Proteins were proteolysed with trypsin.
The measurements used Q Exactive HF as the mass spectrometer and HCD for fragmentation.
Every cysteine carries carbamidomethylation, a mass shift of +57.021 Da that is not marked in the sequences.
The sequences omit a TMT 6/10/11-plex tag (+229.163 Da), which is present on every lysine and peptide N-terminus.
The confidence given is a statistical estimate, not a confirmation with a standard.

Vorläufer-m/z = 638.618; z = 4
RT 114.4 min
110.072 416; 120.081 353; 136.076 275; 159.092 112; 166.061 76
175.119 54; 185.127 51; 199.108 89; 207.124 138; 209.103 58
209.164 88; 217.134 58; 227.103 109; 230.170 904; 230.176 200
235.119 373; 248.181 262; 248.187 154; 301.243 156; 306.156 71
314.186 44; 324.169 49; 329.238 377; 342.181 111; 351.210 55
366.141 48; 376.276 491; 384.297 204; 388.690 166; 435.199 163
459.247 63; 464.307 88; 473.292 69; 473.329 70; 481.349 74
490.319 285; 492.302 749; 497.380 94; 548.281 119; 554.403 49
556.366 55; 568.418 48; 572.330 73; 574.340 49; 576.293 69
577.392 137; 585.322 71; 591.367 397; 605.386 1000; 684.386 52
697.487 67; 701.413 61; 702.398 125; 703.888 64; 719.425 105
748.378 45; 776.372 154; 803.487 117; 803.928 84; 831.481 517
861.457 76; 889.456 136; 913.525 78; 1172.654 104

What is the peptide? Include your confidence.
VYLPEPPFPHAELIQTNK
Certainty: high, 90%
Runners-up: none close

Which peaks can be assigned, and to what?
110.072 imm H; 120.081 imm F; 136.076 imm Y; 199.108 int. PE-CO; 207.124 int. PH-CO; 209.103 int. HA; 227.103 int. PE; 230.170 cleaved tag; 235.119 int. PH; 301.243 a1; 306.156 int. PHA; 329.238 b1; 342.181 int. PPF; 351.210 y4-H2O(2+); 376.276 y1; 435.199 int. PHAE; 464.307 a2; 490.319 y2; 492.302 b2; 548.281 int. PHAEL; 574.340 y3-NH3; 576.293 int. PPFPH; 577.392 a3; 591.367 y3; 605.386 b3; 701.413 y4-H2O; 702.398 y4-NH3; 703.888 b10(2+); 719.425 y4; 803.487 a5; 803.928 b12(2+); 831.481 b5; 1172.654 b8